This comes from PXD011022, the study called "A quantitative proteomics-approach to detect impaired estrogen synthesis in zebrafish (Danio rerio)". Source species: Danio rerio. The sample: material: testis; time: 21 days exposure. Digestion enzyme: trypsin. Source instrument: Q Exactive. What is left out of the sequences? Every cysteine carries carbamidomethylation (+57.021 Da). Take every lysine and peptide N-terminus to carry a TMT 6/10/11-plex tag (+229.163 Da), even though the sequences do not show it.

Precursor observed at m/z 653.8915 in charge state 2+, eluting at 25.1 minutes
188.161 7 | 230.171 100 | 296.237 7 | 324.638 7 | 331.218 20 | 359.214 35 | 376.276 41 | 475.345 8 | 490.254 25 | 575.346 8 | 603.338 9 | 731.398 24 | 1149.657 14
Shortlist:
1. EMLQTVK: near certain
Mods: only the fixed ones; Chemical formula: C52[13C]8H105N11[15N]2O16S; Share of listed intensity explained: 89%; Backbone bonds with an ion: 6 of 6; Source protein: Uncharacterized protein si:ch211-14a17.10 isoform X1 (si:ch211-14a17.10, A0AC58HQF3); Residues: 527-533; Measured neutral mass: 1305.768 Da; Order taken from the database: none
Peaks accounted for:
- y1, 376.276
- y2, 475.345
- b1, 359.214
- b2, 490.254
- b3, 603.338
- b4, 731.398
- a1, 331.218
- a3, 575.346
- tag ion, 230.171